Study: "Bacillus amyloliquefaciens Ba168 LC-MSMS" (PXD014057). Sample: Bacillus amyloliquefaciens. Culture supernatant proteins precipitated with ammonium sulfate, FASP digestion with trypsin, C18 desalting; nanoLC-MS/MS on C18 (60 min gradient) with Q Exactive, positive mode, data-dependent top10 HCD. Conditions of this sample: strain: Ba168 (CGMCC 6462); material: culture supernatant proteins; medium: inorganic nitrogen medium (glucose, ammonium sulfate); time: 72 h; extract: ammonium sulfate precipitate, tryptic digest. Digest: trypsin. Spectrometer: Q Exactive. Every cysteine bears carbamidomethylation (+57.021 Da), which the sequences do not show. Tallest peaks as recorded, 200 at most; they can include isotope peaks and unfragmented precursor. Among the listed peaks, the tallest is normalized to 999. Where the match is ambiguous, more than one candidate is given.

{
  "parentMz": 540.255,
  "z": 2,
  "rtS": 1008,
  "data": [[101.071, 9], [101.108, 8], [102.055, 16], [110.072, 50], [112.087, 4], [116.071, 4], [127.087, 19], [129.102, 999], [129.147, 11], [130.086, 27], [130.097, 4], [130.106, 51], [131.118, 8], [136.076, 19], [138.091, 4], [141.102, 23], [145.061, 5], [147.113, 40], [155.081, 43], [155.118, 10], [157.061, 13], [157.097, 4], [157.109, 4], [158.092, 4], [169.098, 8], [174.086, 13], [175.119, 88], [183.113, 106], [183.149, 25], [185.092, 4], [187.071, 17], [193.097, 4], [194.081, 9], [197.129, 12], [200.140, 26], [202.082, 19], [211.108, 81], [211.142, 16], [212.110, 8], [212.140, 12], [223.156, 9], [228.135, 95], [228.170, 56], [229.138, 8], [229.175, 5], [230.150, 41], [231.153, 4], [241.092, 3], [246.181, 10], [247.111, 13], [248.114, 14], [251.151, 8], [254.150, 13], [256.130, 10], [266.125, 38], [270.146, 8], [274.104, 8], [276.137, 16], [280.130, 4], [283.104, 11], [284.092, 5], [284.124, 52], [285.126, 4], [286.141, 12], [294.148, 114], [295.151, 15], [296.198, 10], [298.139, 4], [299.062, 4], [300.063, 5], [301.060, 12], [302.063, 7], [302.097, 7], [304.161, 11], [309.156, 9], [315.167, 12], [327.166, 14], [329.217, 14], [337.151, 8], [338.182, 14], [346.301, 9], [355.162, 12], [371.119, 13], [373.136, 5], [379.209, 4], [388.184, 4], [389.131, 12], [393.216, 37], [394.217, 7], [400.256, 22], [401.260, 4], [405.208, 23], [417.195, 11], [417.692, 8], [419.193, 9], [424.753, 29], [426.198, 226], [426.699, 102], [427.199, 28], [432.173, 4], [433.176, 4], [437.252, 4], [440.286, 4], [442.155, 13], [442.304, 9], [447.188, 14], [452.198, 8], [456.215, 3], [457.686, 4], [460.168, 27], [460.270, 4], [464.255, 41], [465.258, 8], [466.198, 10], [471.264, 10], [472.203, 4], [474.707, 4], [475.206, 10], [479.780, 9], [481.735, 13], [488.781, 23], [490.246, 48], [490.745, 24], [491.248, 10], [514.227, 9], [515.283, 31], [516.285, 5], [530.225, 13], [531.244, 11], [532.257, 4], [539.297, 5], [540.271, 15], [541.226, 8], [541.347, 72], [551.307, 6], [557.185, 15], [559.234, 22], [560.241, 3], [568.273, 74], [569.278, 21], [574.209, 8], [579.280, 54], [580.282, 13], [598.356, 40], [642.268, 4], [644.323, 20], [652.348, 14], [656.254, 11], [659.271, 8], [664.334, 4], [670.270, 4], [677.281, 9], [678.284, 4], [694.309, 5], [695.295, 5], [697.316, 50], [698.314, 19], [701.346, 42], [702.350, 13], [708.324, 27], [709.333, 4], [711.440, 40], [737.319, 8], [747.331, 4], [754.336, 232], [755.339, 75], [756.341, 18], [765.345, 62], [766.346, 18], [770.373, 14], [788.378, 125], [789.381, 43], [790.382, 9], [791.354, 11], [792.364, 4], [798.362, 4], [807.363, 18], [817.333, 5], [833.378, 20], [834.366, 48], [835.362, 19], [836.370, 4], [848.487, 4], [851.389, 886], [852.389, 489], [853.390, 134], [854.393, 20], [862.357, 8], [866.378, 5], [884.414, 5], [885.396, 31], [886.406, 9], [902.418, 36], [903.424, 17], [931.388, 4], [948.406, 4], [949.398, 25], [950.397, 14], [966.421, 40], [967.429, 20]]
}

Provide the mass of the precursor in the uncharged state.
1078.495 Da; that is (m/z − 1.00728) times 2.

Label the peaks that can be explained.
y(1) 147.113, y(2) 294.148, y(3) 393.216, y(4) 464.255, y(5) 579.280, y(6) 708.324, y(7) 765.345, y(9) 966.421, b(2) 228.135, b(3) 315.167, y(1)-18 129.102, y(1)-17 130.086, y(2)-64 230.150, y(2)-18 276.137, y(3)-64 329.217, y(4)-64 400.256, y(5)-64 515.283, y(6)-64 644.323, y(7)-64 701.346, y(7)-18 747.331, y(8)-64 788.378, y(8)-18 834.366, y(9)-64 902.418, y(9)-18 948.406, y(9)-17 949.398, y(9)-18(2+) 474.707, b(2)-17 211.108, b(3)-17 298.139, b(4)-17 355.162, b(7)-17 670.270, a(2) 200.140, Imm-K 101.108, Imm-E 102.055, b(2)-17 13C 212.110, b(2) 13C 229.138, y(2)-64 13C 231.153, y(2) 13C 295.151, y(3) 13C 394.217, y(4)-64 13C 401.260, y(4) 13C 465.258, y(5)-64 13C 516.285, y(5) 13C 580.282, y(7)-64 13C 702.350, y(6) 13C 709.333, y(7) 13C 766.346, y(8)-64 13C 789.381, y(8)-64 13C2 790.382, y(8)-18 13C 835.362, y(8)-18 13C2 836.370, y(9)-64 13C 903.424, y(9)-17 13C 950.397, y(9) 13C 967.429

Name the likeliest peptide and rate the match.
LNSGEDAVM[Oxidation]K [0.99]
Another precursor seems to contribute: VKPGEYTER [z=2] - y(1) 175.119, b(2) 228.170, y(2) 304.161, y(3) 405.208, y(4) 568.273, y(5) 697.316, y(6) 754.336, y(7) 851.389